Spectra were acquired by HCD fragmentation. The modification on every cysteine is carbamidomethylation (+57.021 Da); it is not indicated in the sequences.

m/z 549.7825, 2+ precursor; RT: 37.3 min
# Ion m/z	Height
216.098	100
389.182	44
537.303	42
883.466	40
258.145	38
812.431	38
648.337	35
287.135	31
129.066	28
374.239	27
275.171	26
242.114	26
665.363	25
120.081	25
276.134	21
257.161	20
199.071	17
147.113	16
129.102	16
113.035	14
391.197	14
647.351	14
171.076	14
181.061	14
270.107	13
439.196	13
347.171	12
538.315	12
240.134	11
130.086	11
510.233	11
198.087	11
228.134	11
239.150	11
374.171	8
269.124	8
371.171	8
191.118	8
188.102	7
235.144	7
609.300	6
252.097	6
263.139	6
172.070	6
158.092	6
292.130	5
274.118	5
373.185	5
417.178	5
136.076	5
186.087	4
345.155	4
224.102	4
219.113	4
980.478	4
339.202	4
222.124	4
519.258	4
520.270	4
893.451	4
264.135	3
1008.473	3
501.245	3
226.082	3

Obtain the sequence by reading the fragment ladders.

Taking the precursor at m/z 549.7825 with its charge of 2+, we get a neutral mass of 1097.550 Da.

y series, C-terminal end first, starting from the mass of water plus a proton (19.018):
y1 147.113: +128.095 = K
y2 275.171: +128.058 = Q
y3 374.239: +99.068 = V
y4 537.303: +163.064 = Y
y5 665.363: +128.060 = Q
y6 812.431: +147.068 = F
y7 883.466: +71.035 = A
MH+ exceeds the last y ion by 215.09, corresponding to a gap (could be N + T, or Q + S, in either order)

b ions read from the N-terminal end; the starting point is a proton (1.007):
b2 216.098: +215.091 = a gap (could be N + T, or Q + S, in either order)
b3 287.135: +71.037 = A

Reading, N- to C-terminus: {215.091}AFQYVQK (unresolved stretches are given as masses).

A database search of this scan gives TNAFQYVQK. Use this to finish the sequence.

215.091 Da is TN, whose residues add up to 215.091.
Whole peptide: calculated 1097.551 Da, measured 1097.550.

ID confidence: near certain
Ion assignments:
147.113 y1
275.171 y2
374.239 y3
537.303 y4
665.363 y5
812.431 y6
883.466 y7
216.098 b2
287.135 b3
129.102 y1-18
130.086 y1-17
257.161 y2-18
258.145 y2-17
648.337 y5-17
980.478 y8-17
198.087 b2-18
199.071 b2-17
269.124 b3-18
270.107 b3-17
417.178 b4-17
188.102 a2
158.092 int NA-28
186.087 int NA
191.118 int AF-28
219.113 int AF
228.134 int VQ
235.144 int YV-28
263.139 int YV
264.135 int QY-28
276.134 int FQ
292.130 int QY
347.171 int AFQ
391.197 int QYV
439.196 int FQY
510.233 int AFQY
519.258 int QYVQ
120.081 F immonium
136.076 Y immonium